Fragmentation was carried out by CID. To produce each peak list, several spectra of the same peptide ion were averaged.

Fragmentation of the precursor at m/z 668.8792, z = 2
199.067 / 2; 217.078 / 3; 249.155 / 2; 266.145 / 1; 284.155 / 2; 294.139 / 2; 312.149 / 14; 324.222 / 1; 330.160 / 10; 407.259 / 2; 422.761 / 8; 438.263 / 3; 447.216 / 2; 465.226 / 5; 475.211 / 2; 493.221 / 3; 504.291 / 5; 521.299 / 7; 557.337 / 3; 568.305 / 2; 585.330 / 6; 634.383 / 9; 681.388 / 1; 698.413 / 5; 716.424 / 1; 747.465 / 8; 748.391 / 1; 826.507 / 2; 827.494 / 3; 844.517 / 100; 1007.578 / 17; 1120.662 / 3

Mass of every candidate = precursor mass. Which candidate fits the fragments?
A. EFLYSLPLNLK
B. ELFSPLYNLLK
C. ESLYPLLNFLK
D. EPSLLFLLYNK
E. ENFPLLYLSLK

C = ESLYPLLNFLK. Per candidate, the matched b and y ions number 0 for A, 0 for B, 12 for C, 0 for D and 0 for E.

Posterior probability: 99%
Peak annotations:
mz,ion
199.067,b2-H2O+
217.078,b2+
312.149,b3-H2O+
324.222,PLL internal
330.160,b3+
407.259,y3+
422.761,y7++
438.263,PLLN internal
465.226,a4+
475.211,b4-H2O+
493.221,b4+
504.291,y8++
521.299,y4+
585.330,PLLNF internal
634.383,y5+
698.413,PLLNFL internal
747.465,y6+
827.494,y7-NH3+
844.517,y7+
1007.578,y8+
1120.662,y9+